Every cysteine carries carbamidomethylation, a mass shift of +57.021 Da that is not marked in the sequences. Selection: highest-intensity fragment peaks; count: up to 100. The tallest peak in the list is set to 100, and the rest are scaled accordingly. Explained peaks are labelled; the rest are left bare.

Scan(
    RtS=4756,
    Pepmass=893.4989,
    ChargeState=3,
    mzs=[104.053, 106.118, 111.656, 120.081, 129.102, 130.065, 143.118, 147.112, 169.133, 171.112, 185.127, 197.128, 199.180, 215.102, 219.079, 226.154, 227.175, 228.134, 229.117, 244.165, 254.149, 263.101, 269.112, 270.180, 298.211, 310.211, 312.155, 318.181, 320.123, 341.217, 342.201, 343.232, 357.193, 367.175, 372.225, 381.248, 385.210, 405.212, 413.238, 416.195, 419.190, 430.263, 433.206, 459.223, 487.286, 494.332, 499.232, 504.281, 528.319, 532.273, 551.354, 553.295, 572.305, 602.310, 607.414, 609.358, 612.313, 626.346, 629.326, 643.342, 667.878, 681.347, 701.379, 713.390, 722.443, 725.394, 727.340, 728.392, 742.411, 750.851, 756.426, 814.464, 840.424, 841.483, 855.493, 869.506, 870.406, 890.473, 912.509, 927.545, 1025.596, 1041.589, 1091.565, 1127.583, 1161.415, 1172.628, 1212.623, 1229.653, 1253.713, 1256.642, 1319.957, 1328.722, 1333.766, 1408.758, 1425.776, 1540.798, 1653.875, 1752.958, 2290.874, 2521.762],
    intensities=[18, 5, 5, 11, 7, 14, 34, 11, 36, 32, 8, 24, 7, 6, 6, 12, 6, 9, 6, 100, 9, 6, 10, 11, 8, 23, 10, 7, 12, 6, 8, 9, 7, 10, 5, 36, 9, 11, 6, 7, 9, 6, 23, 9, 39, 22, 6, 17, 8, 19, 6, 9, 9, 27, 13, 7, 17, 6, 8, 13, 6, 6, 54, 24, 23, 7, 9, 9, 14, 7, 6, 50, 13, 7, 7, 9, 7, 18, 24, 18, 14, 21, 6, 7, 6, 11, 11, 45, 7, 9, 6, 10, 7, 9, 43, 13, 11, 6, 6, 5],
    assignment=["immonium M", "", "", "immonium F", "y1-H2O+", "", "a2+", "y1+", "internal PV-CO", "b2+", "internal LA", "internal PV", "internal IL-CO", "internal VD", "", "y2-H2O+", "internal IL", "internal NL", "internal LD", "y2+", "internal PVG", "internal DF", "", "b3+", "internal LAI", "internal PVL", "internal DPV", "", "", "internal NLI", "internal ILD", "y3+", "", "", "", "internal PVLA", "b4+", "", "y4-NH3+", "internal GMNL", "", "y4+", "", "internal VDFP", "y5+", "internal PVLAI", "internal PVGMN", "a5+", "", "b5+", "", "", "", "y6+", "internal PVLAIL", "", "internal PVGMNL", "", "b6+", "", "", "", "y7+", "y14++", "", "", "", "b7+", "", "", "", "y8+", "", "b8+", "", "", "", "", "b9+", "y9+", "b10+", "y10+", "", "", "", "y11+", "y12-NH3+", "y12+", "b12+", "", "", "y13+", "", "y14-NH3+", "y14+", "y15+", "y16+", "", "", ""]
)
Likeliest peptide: GIVDFPVLAILDPVGMNLIVDGSVPK
Assignment confidence: 99%
Modified residues: none
Theoretical neutral mass: 2677.4765 Da
Precursor error: -0.6 ppm
Intensity explained: 74%
Bonds covered: 24 of 25
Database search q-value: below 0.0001
Stretches of unproven order: G1-I2

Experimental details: The specimen is from Actinia fragacea. Experimental condition: material: nematocysts; extract: SDT buffer protein extract, trypsin digest. enzyme=trypsin. Instrument of acquisition: Q Exactive HF.